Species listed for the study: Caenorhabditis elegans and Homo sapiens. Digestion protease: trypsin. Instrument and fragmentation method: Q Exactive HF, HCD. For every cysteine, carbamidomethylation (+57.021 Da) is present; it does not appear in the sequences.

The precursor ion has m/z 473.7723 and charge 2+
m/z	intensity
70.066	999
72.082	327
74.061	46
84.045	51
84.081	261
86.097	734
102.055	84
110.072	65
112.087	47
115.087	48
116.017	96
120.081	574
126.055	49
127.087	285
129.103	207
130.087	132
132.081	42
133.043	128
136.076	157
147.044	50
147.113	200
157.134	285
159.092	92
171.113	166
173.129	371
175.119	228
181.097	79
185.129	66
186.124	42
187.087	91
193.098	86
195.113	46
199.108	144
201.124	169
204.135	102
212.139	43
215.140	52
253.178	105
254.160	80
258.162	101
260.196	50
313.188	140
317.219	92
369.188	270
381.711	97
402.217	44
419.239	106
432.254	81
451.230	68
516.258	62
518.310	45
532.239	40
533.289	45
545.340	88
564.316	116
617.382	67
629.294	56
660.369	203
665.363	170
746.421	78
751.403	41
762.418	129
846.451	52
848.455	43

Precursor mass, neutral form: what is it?
945.530 Da [(m/z − 1.00728) × 2].

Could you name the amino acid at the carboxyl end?
The residue is arginine (R).

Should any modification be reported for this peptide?
Modifications to report: none.

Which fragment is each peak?
y1: 175.119
y3: 419.239
y4: 518.310
y5: 617.382
y6: 746.421
b2: 201.124
y3-NH3: 402.217
a2: 173.129
P immonium: 70.066
V immonium: 72.082
E-H2O immonium: 84.045
L/I immonium: 86.097
E immonium: 102.055
R-NH3 immonium: 112.087
F immonium: 120.081

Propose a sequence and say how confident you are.
SLEVVPFR
ID confidence: 0.85
Probably co-isolated: AIPTLFER, charge 2, m/z 473.77; its peaks: b2 185.129, y3 451.230, y4 564.316, y5 665.363, y6 762.418